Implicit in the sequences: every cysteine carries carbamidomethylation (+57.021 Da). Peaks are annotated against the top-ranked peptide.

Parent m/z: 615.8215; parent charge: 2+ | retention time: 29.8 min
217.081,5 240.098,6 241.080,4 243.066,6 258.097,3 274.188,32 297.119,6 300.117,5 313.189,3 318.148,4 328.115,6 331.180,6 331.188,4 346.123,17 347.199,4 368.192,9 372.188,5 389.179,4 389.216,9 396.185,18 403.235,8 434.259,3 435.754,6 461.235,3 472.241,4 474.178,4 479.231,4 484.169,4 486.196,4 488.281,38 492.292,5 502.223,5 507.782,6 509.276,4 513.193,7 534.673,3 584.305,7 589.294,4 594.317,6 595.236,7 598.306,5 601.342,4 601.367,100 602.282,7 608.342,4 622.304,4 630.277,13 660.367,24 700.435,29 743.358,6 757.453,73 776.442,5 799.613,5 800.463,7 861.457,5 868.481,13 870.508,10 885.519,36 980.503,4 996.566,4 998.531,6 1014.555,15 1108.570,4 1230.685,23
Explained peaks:
| m/z | ion |
|---|---|
| 217.081 | b(2) |
| 274.188 | y(2) |
| 328.115 | b(3)-H2O |
| 346.123 | b(3) |
| 372.188 | y(3)-NH3 |
| 389.216 | y(3) |
| 434.259 | y(8)-H2O++ |
| 474.178 | b(4) |
| 488.281 | y(4) |
| 507.782 | y(9)++ |
| 513.193 | b(5)-H2O |
| 601.367 | y(5) |
| 630.277 | b(6) |
| 700.435 | y(6) |
| 743.358 | b(7) |
| 757.453 | y(7) |
| 868.481 | y(8)-NH3 |
| 885.519 | y(8) |
| 1014.555 | y(9) |
Plausible peptides:
#1 SEEQGVLVDVR: 0.99
Error: +2.7 ppm | Explained intensity: 60% | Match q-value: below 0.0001 | Protein's organism: Caulobacter vibrioides | Neutral mass: 1229.628 Da | Residues the ladder does not order: S1-E2, V10-R11

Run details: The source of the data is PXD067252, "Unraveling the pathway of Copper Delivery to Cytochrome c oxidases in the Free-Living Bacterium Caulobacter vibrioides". The sample derives from Caulobacter vibrioides NA1000. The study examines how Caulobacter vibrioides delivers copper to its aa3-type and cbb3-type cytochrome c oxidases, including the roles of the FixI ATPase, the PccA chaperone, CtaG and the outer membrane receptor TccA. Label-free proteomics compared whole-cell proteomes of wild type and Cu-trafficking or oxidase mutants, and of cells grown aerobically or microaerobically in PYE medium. Sample conditions: strain: NA1000; material: whole cells. Digestion enzyme: trypsin. Data were collected on timsTOF Pro.